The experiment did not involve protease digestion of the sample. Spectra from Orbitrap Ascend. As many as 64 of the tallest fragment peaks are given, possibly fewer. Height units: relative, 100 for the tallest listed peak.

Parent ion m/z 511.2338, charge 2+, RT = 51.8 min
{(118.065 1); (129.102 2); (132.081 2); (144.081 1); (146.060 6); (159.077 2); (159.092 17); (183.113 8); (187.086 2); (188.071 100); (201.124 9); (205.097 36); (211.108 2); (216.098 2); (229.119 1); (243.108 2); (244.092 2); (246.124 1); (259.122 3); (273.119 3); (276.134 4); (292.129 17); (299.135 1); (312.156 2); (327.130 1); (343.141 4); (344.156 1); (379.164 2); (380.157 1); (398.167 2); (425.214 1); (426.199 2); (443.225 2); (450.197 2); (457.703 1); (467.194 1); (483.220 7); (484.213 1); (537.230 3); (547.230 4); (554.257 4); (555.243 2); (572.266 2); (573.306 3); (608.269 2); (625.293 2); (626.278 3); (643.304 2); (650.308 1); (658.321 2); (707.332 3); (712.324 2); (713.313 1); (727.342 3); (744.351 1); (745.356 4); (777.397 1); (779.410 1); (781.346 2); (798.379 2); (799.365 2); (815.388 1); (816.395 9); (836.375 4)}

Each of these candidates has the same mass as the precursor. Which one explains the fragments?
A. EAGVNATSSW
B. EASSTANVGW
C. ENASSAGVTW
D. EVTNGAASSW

EVTNGAASSW (D). Matches among the b and y ions: 4 for A, 2 for B, 3 for C and 7 for D.

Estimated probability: 0.99
Interpreted peaks: 159.092 -> Imm-W, 187.086 -> y1-H2O+, 201.124 -> a2+, 205.097 -> y1+, 211.108 -> b2-H2O+, 229.119 -> b2+, 243.108 -> NGA internal, 273.119 -> TNG internal, 292.129 -> y2+, 312.156 -> b3-H2O+, 344.156 -> TNGA internal, 379.164 -> y3+, 426.199 -> b4-H2O+, 450.197 -> y4+, 483.220 -> b5-H2O+, 554.257 -> b6-H2O+, 555.243 -> b6-NH3+, 572.266 -> b6+, 625.293 -> b7-H2O+, 626.278 -> b7-NH3+, 643.304 -> b7+, 712.324 -> b8-H2O+, 713.313 -> b8-NH3+, 799.365 -> b9-H2O+